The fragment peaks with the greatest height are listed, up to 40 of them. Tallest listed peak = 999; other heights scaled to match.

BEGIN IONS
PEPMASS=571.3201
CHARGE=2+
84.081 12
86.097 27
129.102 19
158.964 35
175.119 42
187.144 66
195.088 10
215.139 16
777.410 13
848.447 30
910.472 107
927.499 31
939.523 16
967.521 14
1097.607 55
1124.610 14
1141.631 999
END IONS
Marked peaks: precursor (1141.63) | y7-NH3 (910.47) | a2 (187.14) | y1 (175.12) | y7 (927.50) | Imm-L/I (86.10) | b2 (215.14) | a8 (939.52) | b8 (967.52)
Candidate: TLPREEQLR, probability 90%
Precursor error: +0.5 ppm; Matched intensity: 87%; Cleavages seen: 2 of 8; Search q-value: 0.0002; Observed mass: 1140.626 Da; Order taken from the database: T1-L2, P3-L8

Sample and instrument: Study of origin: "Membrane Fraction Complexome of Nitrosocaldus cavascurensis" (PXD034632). Sample: Candidatus Nitrosocaldus cavascurensis. Sample details: material: cell membrane fraction; medium: freshwater medium with 1 mM ammonium chloride and 1 mM pyruvate; setting: bioreactor batch culture at 68 °C, pH 7.0; extract: n-dodecyl-beta-D-maltoside solubilized membrane proteins, blue-native PAGE gel bands. The protease here was trypsin. Run on Q Exactive HF. The software merged each recognised isotope cluster into one peak at charge 1.